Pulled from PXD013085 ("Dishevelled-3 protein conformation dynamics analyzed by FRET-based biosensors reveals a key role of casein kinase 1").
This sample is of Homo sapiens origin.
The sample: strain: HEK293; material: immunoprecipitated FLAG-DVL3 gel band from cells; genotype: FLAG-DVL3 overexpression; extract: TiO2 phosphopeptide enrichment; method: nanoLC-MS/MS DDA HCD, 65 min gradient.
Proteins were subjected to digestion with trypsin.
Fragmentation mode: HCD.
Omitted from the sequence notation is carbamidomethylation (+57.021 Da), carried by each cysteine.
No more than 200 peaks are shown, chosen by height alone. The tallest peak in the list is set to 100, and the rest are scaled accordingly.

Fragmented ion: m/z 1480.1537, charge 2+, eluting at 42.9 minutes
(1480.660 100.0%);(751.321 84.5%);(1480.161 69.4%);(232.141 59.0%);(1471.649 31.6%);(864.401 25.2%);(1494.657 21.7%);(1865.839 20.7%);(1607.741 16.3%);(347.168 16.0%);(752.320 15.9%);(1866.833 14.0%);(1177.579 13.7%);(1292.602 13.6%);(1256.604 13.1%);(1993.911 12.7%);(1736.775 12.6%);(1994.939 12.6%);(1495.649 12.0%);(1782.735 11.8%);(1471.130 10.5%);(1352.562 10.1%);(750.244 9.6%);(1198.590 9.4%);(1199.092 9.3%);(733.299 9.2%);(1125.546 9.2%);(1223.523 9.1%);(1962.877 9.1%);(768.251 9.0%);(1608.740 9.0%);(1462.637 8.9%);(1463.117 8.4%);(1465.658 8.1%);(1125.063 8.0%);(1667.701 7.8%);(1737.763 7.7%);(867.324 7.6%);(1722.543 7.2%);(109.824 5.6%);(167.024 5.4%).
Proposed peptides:
1. SMDDDFGVVKEEISDDNAKLPCFN(deam)GR (99%)
Elemental formula: C124H191N33O47S2
Precursor mass error: -2.8 ppm
Intensity explained: 87%
Protein match: Segment polarity protein dishevelled homolog DVL-3 (DVL3, Q92997)
Location: 48-73
Measured neutral mass: 2958.293 Da
Stretches of unproven order: S1-D5, S14-D15, N17-K19, P21-F23, G25-R26
Peak identities: 232.141 y2 | 347.168 y3 | 750.244 b7-H2O | 751.321 y6 | 752.320 y6 13C | 768.251 b7 | 864.401 y7 | 867.324 b8 | 1125.063 y20^2+ | 1177.579 y10 | 1198.590 y21^2+ | 1199.092 y21^2+ 13C | 1223.523 b11 | 1292.602 y11 | 1352.562 b12 | 1465.658 b13 | 1471.130 precursor-H2O^2+ | 1471.649 precursor-NH3^2+ | 1480.161 precursor^2+ | 1480.660 precursor^2+ 13C | 1494.657 y13 | 1495.649 y13 13C | 1607.741 y14 | 1608.740 y14 13C | 1667.701 b15 | 1736.775 y15 | 1782.735 b16 | 1865.839 y16 | 1866.833 y16 13C | 1993.911 y17